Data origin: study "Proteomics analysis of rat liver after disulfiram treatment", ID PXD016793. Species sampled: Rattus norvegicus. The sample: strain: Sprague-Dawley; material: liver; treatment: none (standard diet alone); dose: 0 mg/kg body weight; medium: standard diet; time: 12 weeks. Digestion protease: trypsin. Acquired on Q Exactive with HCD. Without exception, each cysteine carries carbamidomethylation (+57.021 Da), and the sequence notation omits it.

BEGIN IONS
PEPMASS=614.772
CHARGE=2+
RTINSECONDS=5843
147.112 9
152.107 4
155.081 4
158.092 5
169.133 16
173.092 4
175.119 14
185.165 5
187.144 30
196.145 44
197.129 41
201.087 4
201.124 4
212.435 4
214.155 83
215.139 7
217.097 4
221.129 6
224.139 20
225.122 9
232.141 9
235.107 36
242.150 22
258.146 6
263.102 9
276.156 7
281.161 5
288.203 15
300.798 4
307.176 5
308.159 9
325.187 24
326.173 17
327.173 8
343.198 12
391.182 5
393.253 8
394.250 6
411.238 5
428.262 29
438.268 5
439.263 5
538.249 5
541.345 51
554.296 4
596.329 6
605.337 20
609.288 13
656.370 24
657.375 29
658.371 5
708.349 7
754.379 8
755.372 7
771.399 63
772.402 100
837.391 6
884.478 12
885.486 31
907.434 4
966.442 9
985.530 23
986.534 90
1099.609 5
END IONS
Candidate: N(deam)FEEVAFDEK 90%
Modified residues: deamidation on N1
Calculated mass: 1227.5295 Da
Intensity explained: 10%
Bonds covered: 8 of 9
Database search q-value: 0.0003
Neutral mass: 1227.529 Da
Order not shown by the fragments: N1-F2
Peak annotations:
  147.11 y1
  276.16 y2
  391.18 y3
  538.25 y4
  609.29 y5
  708.35 y6
  837.39 y7
  966.44 y8
  263.10 b2
  258.15 y2-H2O
  235.11 a2